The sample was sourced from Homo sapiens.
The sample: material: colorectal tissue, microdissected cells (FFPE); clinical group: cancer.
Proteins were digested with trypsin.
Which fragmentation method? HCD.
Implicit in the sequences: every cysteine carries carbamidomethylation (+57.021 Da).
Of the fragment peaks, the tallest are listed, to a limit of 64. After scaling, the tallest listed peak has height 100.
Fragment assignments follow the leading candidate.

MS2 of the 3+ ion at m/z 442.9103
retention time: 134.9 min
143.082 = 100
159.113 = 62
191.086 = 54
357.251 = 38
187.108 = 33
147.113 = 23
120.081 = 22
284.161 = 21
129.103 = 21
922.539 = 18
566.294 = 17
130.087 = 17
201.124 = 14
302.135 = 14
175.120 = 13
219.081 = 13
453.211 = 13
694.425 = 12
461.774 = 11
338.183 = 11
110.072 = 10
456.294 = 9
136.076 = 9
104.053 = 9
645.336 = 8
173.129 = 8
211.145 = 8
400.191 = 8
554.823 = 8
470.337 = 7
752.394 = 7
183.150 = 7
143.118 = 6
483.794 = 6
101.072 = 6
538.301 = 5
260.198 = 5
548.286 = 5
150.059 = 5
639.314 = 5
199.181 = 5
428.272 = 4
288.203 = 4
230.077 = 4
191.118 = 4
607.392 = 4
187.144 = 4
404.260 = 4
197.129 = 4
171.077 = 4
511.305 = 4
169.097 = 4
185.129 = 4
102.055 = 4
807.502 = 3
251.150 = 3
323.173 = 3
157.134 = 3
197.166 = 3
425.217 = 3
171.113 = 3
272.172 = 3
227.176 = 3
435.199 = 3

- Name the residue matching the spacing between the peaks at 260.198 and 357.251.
  Difference 97.053, in line with proline (P) (residue mass 97.053).

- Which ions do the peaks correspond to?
  y1 +K 147.113
y2 +L 260.198
y3 +P 357.251
y4 +I 470.337
y5 +H 607.392
y6 +S 694.425
y7 +L 807.502
y7^2+ 404.260
y8 +D 922.539
y8^2+ 461.774
y9^2+ +V 511.305
y10^2+ +S 554.823
b2 +SM 219.081
y1-18 129.103
y1-17 130.087
a2 191.086
internal-SVD 302.135
internal-LSH 338.183
internal-DLSH 453.211
imm M 104.053
imm H 110.072

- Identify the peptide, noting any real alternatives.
  1. SMSVDLSHIPLK, 0.99

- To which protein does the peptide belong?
  Bridge-like lipid transfer protein family member 3B (BLTP3B, A0JNW5), residues 933 to 944.

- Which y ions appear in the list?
  y1, y2, y3, y4, y5, y6, y7, y8, y9 and y10.

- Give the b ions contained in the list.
  b2.